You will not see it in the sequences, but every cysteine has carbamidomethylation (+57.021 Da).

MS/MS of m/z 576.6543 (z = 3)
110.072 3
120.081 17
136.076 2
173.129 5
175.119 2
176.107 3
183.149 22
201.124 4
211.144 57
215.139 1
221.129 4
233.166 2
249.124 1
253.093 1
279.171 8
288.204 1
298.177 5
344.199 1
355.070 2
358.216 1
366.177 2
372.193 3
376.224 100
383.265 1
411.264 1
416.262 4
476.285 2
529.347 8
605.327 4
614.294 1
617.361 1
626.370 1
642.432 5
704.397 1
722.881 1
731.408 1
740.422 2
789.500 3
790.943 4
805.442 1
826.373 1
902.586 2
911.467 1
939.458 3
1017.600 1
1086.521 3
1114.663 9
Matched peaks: 175.119 y1+ +R, 288.204 y2+ +L, 416.262 y3+ +Q, 529.347 y4+ +I, 642.432 y5+ +I, 789.500 y6+ +F, 902.586 y7+ +I, 1114.663 y9+ +PD, 626.370 y10++ +H, 740.422 y12++ +LD, 790.943 y13++ +T, 249.124 b2+ +FT, 614.294 b5+ +LDH, 826.373 b7+ +PD, 939.458 b8+ +I, 1086.521 b9+ +F, 617.361 y10-H2O++, 344.199 b3-H2O+, 221.129 a2+, 911.467 a8+, 366.177 internal LDH, 110.072 Imm-H, 120.081 Imm-F
Interpretation: FTLDHPDIFIIQLR
Est. probability: 0.99
Modifications: none
Molecular formula: C82H126N20O21
Monoisotopic mass: 1726.9406 Da
Precursor error: +0.2 ppm
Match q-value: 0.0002
Protein match: phosphoenolpyruvate--protein phosphotransferase (VC_0672, Q9KU52)
Species: Vibrio cholerae
Measured neutral mass: 1726.941 Da
Order not shown by the fragments: L3-D4, P6-D7

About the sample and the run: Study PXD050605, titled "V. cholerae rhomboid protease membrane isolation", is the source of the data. The biological source of the sample is Vibrio cholerae O1 biovar El Tor str. N16961. The sample: strain: N16961; material: membrane fraction; fraction: gel band 10. Proteolytic enzyme: trypsin. The measurements were made on Orbitrap Fusion Lumos.